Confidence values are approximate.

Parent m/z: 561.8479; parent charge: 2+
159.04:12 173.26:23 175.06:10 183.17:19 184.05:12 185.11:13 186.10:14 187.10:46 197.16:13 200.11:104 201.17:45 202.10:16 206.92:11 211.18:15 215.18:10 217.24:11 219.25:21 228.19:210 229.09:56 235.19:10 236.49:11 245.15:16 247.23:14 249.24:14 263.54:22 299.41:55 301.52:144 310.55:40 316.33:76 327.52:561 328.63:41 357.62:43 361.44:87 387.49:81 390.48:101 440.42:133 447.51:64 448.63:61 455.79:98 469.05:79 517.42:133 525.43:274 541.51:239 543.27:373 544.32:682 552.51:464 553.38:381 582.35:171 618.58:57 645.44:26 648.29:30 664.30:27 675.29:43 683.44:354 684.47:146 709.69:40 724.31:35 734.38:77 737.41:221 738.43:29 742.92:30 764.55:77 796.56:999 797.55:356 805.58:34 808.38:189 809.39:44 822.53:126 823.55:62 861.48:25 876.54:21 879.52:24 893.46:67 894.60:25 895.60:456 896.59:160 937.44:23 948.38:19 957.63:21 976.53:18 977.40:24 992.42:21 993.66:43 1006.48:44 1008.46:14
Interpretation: NLVITPALPGK (almost certain, 99%)
Monoisotopic mass: 1121.6808 Da; Bond coverage: 5 of 10; Protein: Sll0325 protein (sll0325, Q55634); Location: 82-92; Taxon: Synechocystis sp.; Precursor neutral mass: 1121.681 Da; Residues whose order the peaks leave open: N1-L2, P6-L8, P9-K11
What each peak is: {"187.10": "y2-NH3", "200.11": "a2", "211.18": "b2-NH3", "228.19": "b2", "299.41": "a3", "440.42": "b4", "541.51": "b5", "552.51": "p-H2O++", "582.35": "y6", "683.44": "y7", "684.47": "y7 13C", "796.56": "y8", "797.55": "y8 13C", "805.58": "b8-NH3", "822.53": "b8", "823.55": "b8 13C", "895.60": "y9", "896.59": "y9 13C"}

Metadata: The origin of the sample is Synechocystis sp. PCC 6803. The proteins were cleaved with trypsin. Spectrometer: LTQ Orbitrap Velos. Fragment masses are of low resolution, good to about 0.5 m/z.